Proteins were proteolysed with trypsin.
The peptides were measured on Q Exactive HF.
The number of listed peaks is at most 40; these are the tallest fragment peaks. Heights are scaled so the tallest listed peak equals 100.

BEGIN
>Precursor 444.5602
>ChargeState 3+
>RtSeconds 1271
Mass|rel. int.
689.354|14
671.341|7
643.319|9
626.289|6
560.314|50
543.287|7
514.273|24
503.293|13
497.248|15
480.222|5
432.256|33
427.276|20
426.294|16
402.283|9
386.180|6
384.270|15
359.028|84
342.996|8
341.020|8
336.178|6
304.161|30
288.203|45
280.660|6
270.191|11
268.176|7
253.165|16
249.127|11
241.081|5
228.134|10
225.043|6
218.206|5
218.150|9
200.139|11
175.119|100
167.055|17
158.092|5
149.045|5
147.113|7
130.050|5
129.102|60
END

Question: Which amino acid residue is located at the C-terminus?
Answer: R = arginine.

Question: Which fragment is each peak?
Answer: 175.119 y1, 304.161 y2, 432.256 y3, 503.293 y4, 560.314 y5, 280.660 y5++, 689.354 y6, 514.273 b4, 643.319 b5, 158.092 y1-NH3, 543.287 y5-NH3, 671.341 y6-H2O, 336.178 y6-H2O++, 268.176 b2-NH3, 497.248 b4-NH3, 249.127 b4-NH3++, 626.289 b5-NH3, 200.139 internal AK, 386.180 internal RND

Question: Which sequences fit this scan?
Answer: KRNDEEGAKER (very high, 99%)

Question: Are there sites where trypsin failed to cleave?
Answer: Cleavage did not occur after K1, R2 and K9; the total is 3.

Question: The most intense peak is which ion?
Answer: mz=175.119; ion=y1; description=the last residue (R), charge 1+

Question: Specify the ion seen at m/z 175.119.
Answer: The m/z 175.119 peak is y1, meaning the last residue (R), charge 1+.